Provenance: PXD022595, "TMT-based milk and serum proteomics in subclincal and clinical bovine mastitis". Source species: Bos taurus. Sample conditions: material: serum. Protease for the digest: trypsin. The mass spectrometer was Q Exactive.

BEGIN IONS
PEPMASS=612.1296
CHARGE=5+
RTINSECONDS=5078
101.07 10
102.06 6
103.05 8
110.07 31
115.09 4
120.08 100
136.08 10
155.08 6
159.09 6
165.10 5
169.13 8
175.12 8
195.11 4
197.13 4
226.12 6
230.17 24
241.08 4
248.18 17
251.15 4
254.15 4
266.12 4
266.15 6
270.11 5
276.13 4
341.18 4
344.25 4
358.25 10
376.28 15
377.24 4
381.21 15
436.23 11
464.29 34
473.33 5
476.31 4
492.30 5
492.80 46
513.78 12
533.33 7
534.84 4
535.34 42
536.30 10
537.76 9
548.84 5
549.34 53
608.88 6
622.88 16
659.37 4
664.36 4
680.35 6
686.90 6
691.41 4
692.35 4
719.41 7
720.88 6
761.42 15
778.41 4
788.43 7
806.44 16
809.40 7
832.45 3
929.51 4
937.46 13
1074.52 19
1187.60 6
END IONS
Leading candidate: [TMT6plex]-QK[TMT6plex]PDGIFQEDGPVIHQEMIGGFR (confident, 99%)
Modifications: a TMT 6/10/11-plex tag on the N-terminus and a TMT 6/10/11-plex tag on K2; Chemical formula: C131[13C]8H216N34[15N]2O39S; Error: +5.3 ppm; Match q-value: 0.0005; Measured neutral mass: 3055.612 Da; Residues the ladder does not order: Q1-K2, P3-D4, E9-D10, G11-V13, M18-I19, G20-F22
Assigned peaks:
| m/z | ion |
|---|---|
| 175.12 | y1 |
| 436.23 | y4 |
| 680.35 | y6 |
| 809.40 | y7 |
| 937.46 | y8 |
| 1074.52 | y9 |
| 537.76 | y9 2+ |
| 1187.60 | y10 |
| 720.88 | y13 2+ |
| 358.25 | b2 2+ |
| 464.29 | b4 2+ |
| 492.80 | b5 2+ |
| 549.34 | b6 2+ |
| 622.88 | b7 2+ |
| 686.90 | b8 2+ |
| 155.08 | int(GP) |
| 169.13 | int(PV-CO) |
| 197.13 | int(PV) |
| 251.15 | int(IH) |
| 254.15 | int(GPV) |
| 266.12 | int(HQ) |
| 270.11 | int(PDG) |
| 276.13 | int(FQ) |
| 101.07 | imm. Q |
| 102.06 | imm. E |
| 110.07 | imm. H |
| 120.08 | imm. F |
| 230.17 | cleaved tag |
Likely interfering peptide: [TMT6plex]-FVGWSPPAPQC[Carbamidomethyl]K[TMT6plex] (3+), giving y1 376.28, b2 476.31, b3 533.33, y3 664.36, b4 719.41, y4 761.42, b5 806.44, y5 832.45, y6 929.51